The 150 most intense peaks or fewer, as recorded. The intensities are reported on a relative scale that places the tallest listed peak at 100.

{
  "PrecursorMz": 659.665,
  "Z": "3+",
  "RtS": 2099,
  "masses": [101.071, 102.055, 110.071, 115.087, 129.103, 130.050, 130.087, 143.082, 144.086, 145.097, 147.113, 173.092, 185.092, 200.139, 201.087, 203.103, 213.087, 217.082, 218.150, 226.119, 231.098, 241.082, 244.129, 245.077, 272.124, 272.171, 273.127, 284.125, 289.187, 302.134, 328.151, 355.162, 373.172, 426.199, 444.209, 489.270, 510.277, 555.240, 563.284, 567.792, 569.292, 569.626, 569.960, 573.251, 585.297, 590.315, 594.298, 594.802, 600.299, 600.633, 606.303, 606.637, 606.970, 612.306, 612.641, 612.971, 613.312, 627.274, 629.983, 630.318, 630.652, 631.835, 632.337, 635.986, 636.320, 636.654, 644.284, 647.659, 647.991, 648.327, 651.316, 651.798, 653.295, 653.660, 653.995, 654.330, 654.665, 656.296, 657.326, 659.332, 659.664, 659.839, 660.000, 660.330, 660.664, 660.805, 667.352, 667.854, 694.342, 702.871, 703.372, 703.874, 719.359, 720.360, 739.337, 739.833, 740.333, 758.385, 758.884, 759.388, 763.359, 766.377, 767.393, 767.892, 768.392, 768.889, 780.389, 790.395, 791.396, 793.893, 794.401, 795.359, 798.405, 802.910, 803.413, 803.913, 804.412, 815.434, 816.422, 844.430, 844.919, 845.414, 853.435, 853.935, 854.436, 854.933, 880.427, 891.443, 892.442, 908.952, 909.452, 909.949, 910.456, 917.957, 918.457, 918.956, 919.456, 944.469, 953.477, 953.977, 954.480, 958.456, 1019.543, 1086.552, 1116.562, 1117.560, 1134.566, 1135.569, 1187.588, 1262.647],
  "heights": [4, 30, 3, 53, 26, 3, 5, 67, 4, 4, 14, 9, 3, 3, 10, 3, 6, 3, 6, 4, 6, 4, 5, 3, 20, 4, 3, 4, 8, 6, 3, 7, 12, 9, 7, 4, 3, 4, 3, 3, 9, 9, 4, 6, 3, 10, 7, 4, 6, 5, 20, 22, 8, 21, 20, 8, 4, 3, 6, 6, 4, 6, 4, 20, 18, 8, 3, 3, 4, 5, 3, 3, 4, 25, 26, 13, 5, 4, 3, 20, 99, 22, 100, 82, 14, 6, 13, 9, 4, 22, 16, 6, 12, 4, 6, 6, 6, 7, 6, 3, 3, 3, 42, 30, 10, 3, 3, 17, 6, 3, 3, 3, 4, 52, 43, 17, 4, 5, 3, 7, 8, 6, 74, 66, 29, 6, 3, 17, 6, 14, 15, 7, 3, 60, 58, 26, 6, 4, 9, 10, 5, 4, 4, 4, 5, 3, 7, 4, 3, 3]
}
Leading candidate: AAETAEAAKN[Deamidated]KTAETAEAAK [99%]
Modifications: deamidation on N10; Explained intensity: 87%; Cleavages seen: 19 of 19; Neutral mass: 1975.973 Da
Peak assignments:
ion	m/z
immonium E	102.055
a2	115.087
y1-H2O	129.103
y1-NH3	130.087
b2	143.082
b2 13C	144.086
y3 2+	145.097
y1	147.113
internal TA	173.092
y2-H2O	200.139
internal AE	201.087
internal ET-CO	203.103
internal ET-H2O	213.087
y2	218.150
internal ET	231.098
a3	244.129
b3	272.124
b3 13C	273.127
internal AET-H2O	284.125
y3	289.187
internal AET	302.134
b4-H2O	355.162
b4	373.172
b5-H2O	426.199
b5	444.209
y5	489.270
y10 2+	510.277
b6-H2O	555.240
y11 2+	567.792
y17 3+	569.292
y17 3+ 13C	569.626
y17 3+ 13C2	569.960
b6	573.251
b12-H2O 2+	585.297
y6	590.315
b12 2+	594.298
b12 2+ 13C	594.802
y18 3+	612.306
y18 3+ 13C	612.641
y18 3+ 13C2	612.971
y12 2+	631.835
y12 2+ 13C	632.337
y19 3+	635.986
y19 3+ 13C	636.320
y19 3+ 13C2	636.654
b7	644.284
prec-H2O 3+	653.660
prec-H2O 3+ 13C	653.995
prec-H2O 3+ 13C2	654.330
prec-H2O 3+ 13C3	654.665
prec 3+	659.664
prec 3+ 13C	660.000
prec 3+ 13C2	660.330
prec 3+ 13C3	660.664
y13 2+	667.352
y13 2+ 13C	667.854
b14 2+	694.342
y14 2+	702.871
y14 2+ 13C	703.372
y14 2+ 13C2	703.874
y7	719.359
y7 13C	720.360
y15-H2O 2+	758.385
y15-H2O 2+ 13C	758.884
y15-H2O 2+ 13C2	759.388
y15 2+	767.393
y15 2+ 13C	767.892
y15 2+ 13C2	768.392
y15 2+ 13C3	768.889
b16 2+	780.389
y8	790.395
y8 13C	791.396
y16-NH3 2+	794.401
y16 2+	802.910
y16 2+ 13C	803.413
y16 2+ 13C2	803.913
y16 2+ 13C3	804.412
y17-H2O 2+	844.430
y17 2+	853.435
y17 2+ 13C	853.935
y17 2+ 13C2	854.436
y17 2+ 13C3	854.933
b18 2+	880.427
y9	891.443
y9 13C	892.442
y18-H2O 2+	908.952
y18-H2O 2+ 13C	909.452
y18-H2O 2+ 13C2	909.949
y18-H2O 2+ 13C3	910.456
y18 2+	917.957
y18 2+ 13C	918.457
y18 2+ 13C2	918.956
y18 2+ 13C3	919.456
y19-H2O 2+	944.469
y19 2+	953.477
y19 2+ 13C	953.977
y19 2+ 13C2	954.480
b10	958.456
y10	1019.543
b11	1086.552
y11-H2O	1116.562
y11-H2O 13C	1117.560
y11	1134.566
y11 13C	1135.569
b12	1187.588

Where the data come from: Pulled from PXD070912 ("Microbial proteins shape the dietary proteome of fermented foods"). Experimental condition: material: tempeh; extract: SDS lysate, S-Trap tryptic peptides. Enzyme: trypsin. Instrument = Orbitrap Exploris 480; fragmentation = HCD.